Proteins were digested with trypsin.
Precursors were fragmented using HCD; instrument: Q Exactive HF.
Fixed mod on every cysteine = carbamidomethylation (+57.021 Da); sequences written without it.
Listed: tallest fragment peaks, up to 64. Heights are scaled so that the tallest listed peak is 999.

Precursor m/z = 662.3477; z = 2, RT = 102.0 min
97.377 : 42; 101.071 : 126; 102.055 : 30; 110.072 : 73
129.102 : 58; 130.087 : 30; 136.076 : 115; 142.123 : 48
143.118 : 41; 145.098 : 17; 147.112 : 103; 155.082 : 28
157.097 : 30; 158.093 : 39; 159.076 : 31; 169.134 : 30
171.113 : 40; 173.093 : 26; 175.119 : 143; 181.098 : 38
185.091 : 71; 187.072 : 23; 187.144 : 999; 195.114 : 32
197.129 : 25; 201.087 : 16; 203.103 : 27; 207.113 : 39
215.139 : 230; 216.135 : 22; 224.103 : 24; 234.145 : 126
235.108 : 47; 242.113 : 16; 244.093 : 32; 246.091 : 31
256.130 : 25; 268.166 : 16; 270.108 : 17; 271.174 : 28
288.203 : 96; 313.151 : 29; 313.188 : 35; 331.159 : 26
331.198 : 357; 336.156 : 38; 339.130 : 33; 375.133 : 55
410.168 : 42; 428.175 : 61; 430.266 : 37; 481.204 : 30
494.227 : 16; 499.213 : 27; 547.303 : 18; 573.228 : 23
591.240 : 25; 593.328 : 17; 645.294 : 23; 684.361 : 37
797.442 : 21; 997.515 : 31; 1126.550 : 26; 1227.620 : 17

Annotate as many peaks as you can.
y1-H2O	129.102
y1-NH3	130.087
imm. Y	136.076
TA-CO internal	145.098
y1	147.112
TA-H2O internal	155.082
PS-CO internal	157.097
GT internal	159.076
TA internal	173.093
PS internal	185.091
AD internal	187.072
a2	187.144
b2-H2O	197.129
TT internal	203.103
AY-CO internal	207.113
b2	215.139
y2-H2O	216.135
y2	234.145
AY internal	235.108
ADG internal	244.093
b3-H2O	268.166
y3-H2O	313.188
GTTA internal	331.159
y3	331.198
TAY internal	336.156
y4	430.266
y5	593.328

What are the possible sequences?
TLADGTTAYVPSK 99%

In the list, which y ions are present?
y1, y2, y3, y4 and y5.

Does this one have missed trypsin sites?
There are none.